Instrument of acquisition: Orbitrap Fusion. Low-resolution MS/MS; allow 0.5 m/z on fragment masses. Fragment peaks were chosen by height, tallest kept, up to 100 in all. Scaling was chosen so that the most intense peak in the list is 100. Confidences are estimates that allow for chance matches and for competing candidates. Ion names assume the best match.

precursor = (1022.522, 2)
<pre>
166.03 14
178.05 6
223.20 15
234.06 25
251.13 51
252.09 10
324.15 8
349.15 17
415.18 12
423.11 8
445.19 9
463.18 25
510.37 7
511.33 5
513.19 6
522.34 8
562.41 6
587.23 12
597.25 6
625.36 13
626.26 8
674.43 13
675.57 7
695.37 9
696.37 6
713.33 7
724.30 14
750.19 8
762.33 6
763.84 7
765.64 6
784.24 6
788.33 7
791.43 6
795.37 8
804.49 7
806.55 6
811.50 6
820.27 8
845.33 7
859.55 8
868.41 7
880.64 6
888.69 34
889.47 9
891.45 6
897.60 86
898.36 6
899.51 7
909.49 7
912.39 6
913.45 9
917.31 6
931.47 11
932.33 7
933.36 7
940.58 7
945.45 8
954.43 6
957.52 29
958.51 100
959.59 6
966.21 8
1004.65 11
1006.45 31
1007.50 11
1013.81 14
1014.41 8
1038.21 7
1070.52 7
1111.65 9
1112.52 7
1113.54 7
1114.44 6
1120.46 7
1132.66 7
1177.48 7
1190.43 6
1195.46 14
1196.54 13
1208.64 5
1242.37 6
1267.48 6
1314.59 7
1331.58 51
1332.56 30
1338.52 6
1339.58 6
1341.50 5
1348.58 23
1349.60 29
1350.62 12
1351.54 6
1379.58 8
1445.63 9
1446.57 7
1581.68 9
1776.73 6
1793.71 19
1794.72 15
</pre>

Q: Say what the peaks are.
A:
897.60 y16^2
251.13 b2
1331.58 y12
888.69 b16^2 or y16-18^2
1006.45 y9
1332.56 y12 iso1
463.18 b4
234.06 b2-17
1793.71 y16
223.20 a2
1794.72 y16 iso1
724.30 y6
625.36 b11^2
415.18 y3
587.23 y5
1007.50 y9 iso1
1581.68 y14
445.19 b4-18
695.37 b6-18
1445.63 y13
1014.41 prec-17^2
966.21 y17^2
795.37 y7
713.33 b6
1446.57 y13 iso1
1314.59 y12-17
1120.46 y10
909.49 y8
513.19 y4-17
891.45 y8-18
1776.73 b16
791.43 y14^2

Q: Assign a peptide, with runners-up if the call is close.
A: LHPDK(+8)NPNNPNAHGDFLK(+8) - 0.99

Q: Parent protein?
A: DnaJ homolog subfamily C member 10 (DNAJC10, Q8IXB1), residues 62 to 79.

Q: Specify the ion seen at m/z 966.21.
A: The signal at m/z 966.21 is annotated y17^2: the last 17 residues (HPDKNPNNPNAHGDFLK), charge 2+.

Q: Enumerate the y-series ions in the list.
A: y3, y5, y6, y7, y8, y9, y10, y12, y13, y14, y16 and y17.

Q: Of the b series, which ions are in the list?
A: b2, b4, b6, b11 and b16.